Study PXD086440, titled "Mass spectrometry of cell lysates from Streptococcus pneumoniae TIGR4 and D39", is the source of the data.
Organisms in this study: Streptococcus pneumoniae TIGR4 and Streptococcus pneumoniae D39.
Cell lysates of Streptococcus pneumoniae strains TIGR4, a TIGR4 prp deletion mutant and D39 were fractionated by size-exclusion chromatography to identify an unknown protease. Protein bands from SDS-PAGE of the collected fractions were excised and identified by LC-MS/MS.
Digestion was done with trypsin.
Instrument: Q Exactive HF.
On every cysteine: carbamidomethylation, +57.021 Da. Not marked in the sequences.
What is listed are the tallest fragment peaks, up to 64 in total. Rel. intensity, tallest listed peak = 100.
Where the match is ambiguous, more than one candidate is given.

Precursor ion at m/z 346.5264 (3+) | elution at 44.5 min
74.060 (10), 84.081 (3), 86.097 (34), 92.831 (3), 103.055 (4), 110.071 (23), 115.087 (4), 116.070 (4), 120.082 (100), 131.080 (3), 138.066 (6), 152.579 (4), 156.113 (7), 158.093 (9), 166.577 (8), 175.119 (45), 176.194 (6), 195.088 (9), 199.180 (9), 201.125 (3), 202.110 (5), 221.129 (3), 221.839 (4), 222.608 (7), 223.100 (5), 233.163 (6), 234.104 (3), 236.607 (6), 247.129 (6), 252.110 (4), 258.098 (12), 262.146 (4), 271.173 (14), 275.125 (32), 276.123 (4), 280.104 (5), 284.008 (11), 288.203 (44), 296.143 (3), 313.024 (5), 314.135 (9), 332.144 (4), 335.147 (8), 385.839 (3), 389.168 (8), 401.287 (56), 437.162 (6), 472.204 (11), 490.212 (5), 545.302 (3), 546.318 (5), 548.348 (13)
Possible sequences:
#1 HHGGTFLIR (tentative, 50%)
#2 HHGGTFIIR (tentative, 50%)
These differ only by I and L, which have the same mass.
Observed mass: 1036.557 Da
Peaks accounted for under the best match:
175.119  y1+
288.203  y2+
401.287  y3+
275.125  b2+
138.066  b2++
332.144  b3+
166.577  b3++
389.168  b4+
195.088  b4++
490.212  b5+
158.093  y1-NH3+
314.135  b3-H2O+
472.204  b5-H2O+
236.607  b5-H2O++
247.129  a2+
252.110  int(HGG)
74.060  Imm-T
86.097  Imm-L/I
110.071  Imm-H
120.082  Imm-F